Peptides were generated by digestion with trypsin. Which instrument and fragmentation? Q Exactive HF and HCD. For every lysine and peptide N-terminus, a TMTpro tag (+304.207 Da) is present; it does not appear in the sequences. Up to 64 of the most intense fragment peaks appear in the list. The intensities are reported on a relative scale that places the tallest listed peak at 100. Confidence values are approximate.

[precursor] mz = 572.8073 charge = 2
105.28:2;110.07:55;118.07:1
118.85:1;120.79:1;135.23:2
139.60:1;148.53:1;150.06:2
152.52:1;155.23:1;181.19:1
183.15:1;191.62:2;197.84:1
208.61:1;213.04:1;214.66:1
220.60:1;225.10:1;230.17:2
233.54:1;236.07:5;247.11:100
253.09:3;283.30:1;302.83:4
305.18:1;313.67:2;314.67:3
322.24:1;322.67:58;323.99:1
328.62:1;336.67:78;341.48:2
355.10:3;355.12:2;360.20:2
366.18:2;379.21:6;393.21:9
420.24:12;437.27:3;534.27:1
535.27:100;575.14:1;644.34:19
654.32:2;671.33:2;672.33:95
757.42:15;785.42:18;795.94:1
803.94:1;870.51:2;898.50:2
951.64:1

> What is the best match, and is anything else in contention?
1. DDHLLPM (0.99)

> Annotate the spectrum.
{"110.07": "imm(H)", "150.06": "y1", "225.10": "internal DH-CO", "247.11": "y2", "253.09": "internal DH", "360.20": "y3", "366.18": "internal DHL", "393.21": "b4++", "420.24": "b1", "535.27": "b2", "644.34": "a3", "654.32": "b3-H2O", "672.33": "b3", "757.42": "a4", "785.42": "b4", "870.51": "a5", "898.50": "b5"}

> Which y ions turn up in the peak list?
y1, y2 and y3.

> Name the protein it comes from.
Cation-dependent mannose-6-phosphate receptor (M6pr, P24668), residues 272 to 278.

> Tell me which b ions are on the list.
b1, b2, b3, b4 and b5.